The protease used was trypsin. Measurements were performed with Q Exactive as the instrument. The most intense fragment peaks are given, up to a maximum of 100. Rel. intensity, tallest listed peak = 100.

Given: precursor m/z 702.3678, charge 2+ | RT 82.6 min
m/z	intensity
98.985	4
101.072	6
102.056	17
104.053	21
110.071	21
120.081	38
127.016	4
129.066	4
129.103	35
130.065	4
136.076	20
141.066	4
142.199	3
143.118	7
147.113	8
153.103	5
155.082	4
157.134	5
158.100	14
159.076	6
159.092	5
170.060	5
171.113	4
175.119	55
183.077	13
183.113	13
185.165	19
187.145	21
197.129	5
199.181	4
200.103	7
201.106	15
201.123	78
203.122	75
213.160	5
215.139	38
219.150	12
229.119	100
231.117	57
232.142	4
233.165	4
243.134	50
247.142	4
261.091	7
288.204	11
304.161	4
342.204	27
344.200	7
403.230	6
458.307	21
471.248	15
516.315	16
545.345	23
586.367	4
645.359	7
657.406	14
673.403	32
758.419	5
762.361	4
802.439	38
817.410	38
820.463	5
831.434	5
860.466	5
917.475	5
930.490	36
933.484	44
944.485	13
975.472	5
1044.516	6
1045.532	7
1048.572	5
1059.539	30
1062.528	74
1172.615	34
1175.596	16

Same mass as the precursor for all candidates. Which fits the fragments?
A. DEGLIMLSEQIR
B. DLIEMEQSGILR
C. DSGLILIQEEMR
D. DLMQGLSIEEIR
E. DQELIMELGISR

The answer is B.

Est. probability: 0.90
Ion assignments:
y1 175.119
y2 288.204
y4 458.307
y5 545.345
y6 673.403
y7 802.439
y8 933.484
y9 1062.528
y10 1175.596
b2 229.119
b3 342.204
b4 471.248
y9-H2O 1044.516
a2 201.123
int. GI-CO 143.118
int. GI 171.113
int. IE-CO 215.139
int. IE 243.134
int. EM 261.091
imm(Q) 101.072
imm(E) 102.056
imm(M) 104.053